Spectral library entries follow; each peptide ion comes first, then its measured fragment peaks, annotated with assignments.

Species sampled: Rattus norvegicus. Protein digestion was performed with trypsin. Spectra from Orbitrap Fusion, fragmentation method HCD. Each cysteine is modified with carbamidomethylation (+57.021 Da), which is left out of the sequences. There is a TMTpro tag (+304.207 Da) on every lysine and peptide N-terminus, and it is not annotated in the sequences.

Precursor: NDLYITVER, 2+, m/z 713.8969
136.076 238 imm(Y)
158.093 131 y_1-NH3
173.129 64 int. TV-CO
173.150 64
175.119 963 y_1
201.123 89 int. TV
212.466 154
212.474 359
212.497 71
212.502 121
212.506 131
212.511 94
230.170 187
232.177 81
233.180 123
249.160 85 int. LY-CO
269.124 112
277.155 104 int. LY
287.135 160 y_2-NH3
304.162 76 y_2
305.214 372 cleaved tag
360.192 118
376.251 66
385.255 84
386.203 103 y_3-NH3
388.288 87
390.304 146
392.181 68 int. DLY
402.870 88
403.230 107 y_3
418.298 201
419.257 121 b_1
451.320 183
461.866 126
504.278 198 y_4
534.285 583 b_2
547.341 79
557.817 86
580.363 75
617.361 93 y_5
647.369 589 b_3
649.348 360
694.450 88
733.406 197
762.431 112
780.426 141 y_6
782.436 99 a_4
810.432 565 b_4
817.468 208
849.483 71
893.509 999 y_7
923.513 100 b_5
1006.553 189 b_6-H2O
1008.537 87 y_8
1248.624 127
1249.629 167
1253.640 90
1254.643 229
1265.647 265
1266.649 404
1269.657 162
1270.660 298
1271.668 432
1272.667 478
ID confidence: 0.99

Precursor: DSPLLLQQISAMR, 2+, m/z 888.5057
120.081 50
158.093 69 y_1-NH3
175.119 201 y_1
183.150 52 int. PL-CO
211.144 77 int. PL
230.171 167
233.180 67
239.114 50
240.098 51
242.150 90 int. LQ
248.194 82
251.204 43
257.124 75 int. QQ
289.133 51 y_2-NH3
298.177 51 int. SPL
301.556 55
305.214 87 cleaved tag
322.241 44
324.228 75 int. PLL
348.257 385
353.182 64
366.267 46
370.209 51 int. LQQ
377.197 44 y_3
388.288 44
411.260 50 int. SPLL
415.751 78
420.242 641 b_1
422.204 58
447.202 42 y_4-NH3
451.320 61
464.228 134 y_4
472.293 53
479.279 89 a_2
483.293 56 int. LLQQ
507.274 227 b_2
524.344 46
577.313 57 y_5
689.414 75 a_4
705.371 77 y_6
717.411 399 b_4
802.499 55 a_5
830.495 344 b_5
833.432 114 y_7
943.579 180 b_6
946.515 142 y_8
1059.599 113 y_9
1071.639 53 b_7
1269.737 272 y_11
1326.752 63
1338.757 64 y_12-H2O
1339.753 79 y_12-NH3
1356.767 999 y_12
1454.765 46
1471.793 53
1546.835 48
1597.845 114
1602.858 67
1603.862 102
1614.864 233
1615.867 407
1618.876 184
1619.878 240
1620.884 460
ID confidence: 0.99

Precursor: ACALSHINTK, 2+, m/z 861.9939
140.637 182
142.409 194
143.193 208
159.482 218
163.177 191
172.943 177
175.119 247
182.977 175
230.170 517
234.959 182
248.194 272
269.483 201
272.420 211
279.708 198
290.114 205
290.146 814
305.214 765 cleaved tag
316.635 227
335.295 205
348.257 355 a_1
376.251 572 b_1
419.258 311
451.320 976 y_1
512.283 200
536.282 294 b_2
547.725 762
552.369 324 y_2
565.758 284
579.324 395 a_3
607.319 688 b_3
666.410 801 y_3
692.408 308 a_4
720.402 747 b_4
721.109 455
779.492 273 y_4
789.423 302 b_5-H2O
807.433 999 b_5
926.484 230 b_6-H2O
928.635 247
944.493 815 b_6
1003.589 341 y_6
1241.942 242
1567.857 268
1568.854 449
ID confidence: 0.99

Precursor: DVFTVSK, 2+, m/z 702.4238
120.081 151 imm(F)
136.076 66
173.150 59
175.119 141
175.157 57
179.170 65
228.155 66
230.171 588
232.177 90
233.180 215
243.145 55
248.194 111
271.140 116
276.217 52
305.215 436 cleaved tag
322.241 187
323.225 80
342.177 53
348.257 81
380.664 55
388.288 164
405.278 293
418.298 47
420.242 462 b_1
433.273 999
451.320 808 y_1
491.315 51 a_2
510.774 47
518.363 179
519.310 161 b_2
538.353 284 y_2
546.358 524
612.368 155
614.383 50
630.379 660
631.447 47
632.316 55
632.817 75
637.420 83 y_3
659.442 287
666.379 164 b_3
693.920 52
720.202 52
738.469 81 y_4
745.406 231
749.416 113 b_4-H2O
767.427 152 b_4
772.453 120
774.469 841
838.498 51 a_5
848.483 60 b_5-H2O
858.490 144
866.494 48 b_5
885.535 55 y_5
953.526 155 b_6
971.580 107
1229.692 57
1230.700 62
1242.705 84
1243.705 149
1245.711 83
1246.716 124
1247.715 150
1248.721 182
ID confidence: 0.99

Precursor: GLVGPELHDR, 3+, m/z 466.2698
120.056 39
120.081 50
136.050 42
136.076 73
155.081 82
158.092 24 y_1-NH3
163.061 50
164.069 39
175.119 320 y_1
181.072 886
199.108 57
204.134 26
209.067 999
214.106 34 y_3^2
227.103 61
230.170 114
232.177 23
233.180 57
248.194 27
251.150 52
253.093 64
284.124 42 int. GPE
290.146 61 y_2
305.214 153 cleaved tag
321.209 103
322.221 22
322.240 58
323.225 605
327.921 21
344.135 65
349.240 47
360.256 31
362.235 473 b_1
372.130 105
378.267 365
383.695 29 y_6^2
388.288 49
389.196 83
392.246 29
410.179 30 y_3-NH3
418.298 21
419.257 29
427.204 122 y_3
434.257 58
437.156 24
447.325 231 a_2
451.320 147
455.167 368
475.320 552 b_2
505.331 21
508.341 341
533.301 30
540.289 195 y_4
546.393 41 a_3
569.325 38
574.388 85 b_3
621.425 83
631.409 110 b_4
651.321 58 y_5-H2O
669.331 96 y_5
704.462 23
766.385 37 y_6
823.405 67 y_7
853.553 26
ID confidence: 0.90

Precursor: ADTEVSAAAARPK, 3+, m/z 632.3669
157.108 103
158.092 219
175.119 999
175.156 125
225.098 294
230.170 748
233.180 134
235.119 176
258.156 155
305.214 706 cleaved tag
322.241 123
323.225 242
348.256 174 a_1
376.251 343 b_1
388.287 191
392.246 194
398.826 164
406.733 117
413.849 437
414.820 335
418.298 185
420.241 133
434.257 227
445.233 130
448.283 122
451.320 400 y_1
474.824 198
491.278 559 b_2
548.372 943 y_2
555.357 107
592.326 157 b_3
687.448 146 y_3-NH3
721.368 672 b_4
764.393 145
775.510 104 y_4
812.457 269
815.495 112
820.437 144 b_5
846.547 124 y_5
860.973 114
868.980 161
869.483 227
869.984 346
889.457 110 b_6-H2O
917.583 180 y_6
988.622 194 y_7
994.562 124
1016.593 103
1017.601 111
1075.654 500 y_8
1104.578 136
1174.721 213 y_9
1175.723 232 y_9+i
1246.686 183
1247.689 270
1508.794 122
1509.791 150
1561.815 202
1564.812 177
1565.820 237
1578.833 350
1579.835 457
1580.836 512
1582.834 618
ID confidence: 0.99